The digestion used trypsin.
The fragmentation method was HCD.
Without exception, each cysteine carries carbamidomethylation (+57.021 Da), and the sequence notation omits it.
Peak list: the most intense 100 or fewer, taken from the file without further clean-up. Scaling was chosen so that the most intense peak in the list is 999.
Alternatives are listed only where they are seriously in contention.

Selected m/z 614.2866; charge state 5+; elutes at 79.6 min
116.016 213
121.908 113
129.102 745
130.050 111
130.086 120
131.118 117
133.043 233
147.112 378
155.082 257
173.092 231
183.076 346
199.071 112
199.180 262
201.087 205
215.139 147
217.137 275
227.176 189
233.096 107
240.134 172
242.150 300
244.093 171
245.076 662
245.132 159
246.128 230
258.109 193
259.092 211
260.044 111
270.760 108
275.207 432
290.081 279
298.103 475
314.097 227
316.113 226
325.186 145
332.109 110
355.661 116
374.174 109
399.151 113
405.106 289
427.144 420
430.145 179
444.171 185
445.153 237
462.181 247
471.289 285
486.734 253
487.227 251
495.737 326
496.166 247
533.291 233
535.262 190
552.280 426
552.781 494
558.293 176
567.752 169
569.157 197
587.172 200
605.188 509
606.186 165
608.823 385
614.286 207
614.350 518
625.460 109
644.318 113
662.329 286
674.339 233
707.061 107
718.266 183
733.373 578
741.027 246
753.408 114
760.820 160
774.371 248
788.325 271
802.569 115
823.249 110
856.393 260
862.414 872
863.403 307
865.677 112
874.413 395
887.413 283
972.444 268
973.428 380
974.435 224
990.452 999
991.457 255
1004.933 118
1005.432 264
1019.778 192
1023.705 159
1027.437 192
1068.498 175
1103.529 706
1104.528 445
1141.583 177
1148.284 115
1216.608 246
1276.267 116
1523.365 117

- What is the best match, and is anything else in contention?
  EADECIESEDKTLAEMLLQEAEEEKK
Match probability: 99%

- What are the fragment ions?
  990.45 (y8+); 862.41 (y7+); 129.10 (y1-H2O+); 733.37 (y6+); 605.19 (b5+); 552.78 (y9++ iso1); 298.10 (b3-H2O+); 275.21 (y2+); 552.28 (y9++); 427.14 (b4-H2O+); 608.82 (y10++); 973.43 (y8-NH3+); 147.11 (y1+); 183.08 (b2-H2O+); 495.74 (y8++); 405.11 (DEC internal); 662.33 (y5+); 972.44 (y8-H2O+); 991.46 (y8+ iso1); 486.73 (y8-H2O++); 487.23 (y8-NH3++); 774.37 (y13++); 741.03 (y19+++); 445.15 (b4+); 533.29 (y4+); 674.34 (y11++); 133.04 (C(cam) immonium); 173.09 (a2+); 314.10 (SED-H2O internal); 316.11 (b3+); 974.44 (y8-NH3+ iso1); 614.29 (prec^5); 201.09 (b2+); 587.17 (b5-H2O+); 718.27 (b6+); 606.19 (b5+ iso1); 760.82 (b13++); 245.13 (y6+++); 130.09 (y1-NH3+); 644.32 (y5-H2O+); 332.11 (SED internal); 374.17 (EML internal)

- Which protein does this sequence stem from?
  Olfactomedin-like protein 1 (OLFML1, Q6UWY5), residues 107 to 132.